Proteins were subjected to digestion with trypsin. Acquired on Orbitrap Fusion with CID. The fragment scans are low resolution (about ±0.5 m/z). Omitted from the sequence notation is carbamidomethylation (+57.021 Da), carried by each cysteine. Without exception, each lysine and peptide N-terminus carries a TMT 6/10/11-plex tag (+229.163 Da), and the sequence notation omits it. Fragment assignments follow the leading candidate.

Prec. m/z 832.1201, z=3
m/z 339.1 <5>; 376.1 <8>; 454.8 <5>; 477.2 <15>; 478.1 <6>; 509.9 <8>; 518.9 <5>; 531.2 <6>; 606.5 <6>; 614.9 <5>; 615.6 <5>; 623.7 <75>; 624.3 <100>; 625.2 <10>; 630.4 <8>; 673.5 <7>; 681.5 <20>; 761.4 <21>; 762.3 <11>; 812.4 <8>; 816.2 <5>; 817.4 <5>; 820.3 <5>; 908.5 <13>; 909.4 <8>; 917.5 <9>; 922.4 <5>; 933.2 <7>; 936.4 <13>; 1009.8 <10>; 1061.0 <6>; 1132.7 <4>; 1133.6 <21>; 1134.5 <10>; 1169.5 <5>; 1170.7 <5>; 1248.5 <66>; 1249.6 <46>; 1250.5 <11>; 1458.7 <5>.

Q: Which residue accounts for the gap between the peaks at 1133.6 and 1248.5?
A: The separation is 114.9, consistent with aspartate (D) at residue mass 115.0.

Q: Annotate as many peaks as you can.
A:
376.1,y1
477.2,y2
624.3,y3
761.4,y4
908.5,y5
518.9,y6++
623.7,y8++
681.5,y9++
933.2,y14++
531.2,b3
630.4,b4
917.5,b7
1133.6,b9
1248.5,b10
673.5,b11++
1458.7,b12
936.4,b15++
1009.8,b16++
812.4,b6-H2O
509.9,b8++ or y6-H2O++
478.1,y2 isotope
625.2,y3 isotope
762.3,y4 isotope
909.4,y5 isotope
1134.5,b9 isotope
1249.6,b10 isotope

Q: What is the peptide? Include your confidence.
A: GLMVSLSTDDPLQFHFTK, 99%

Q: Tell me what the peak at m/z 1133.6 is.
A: The peak at m/z 1133.6 comes from b9, that is, the first 9 residues (GLMVSLSTD), charge 1+.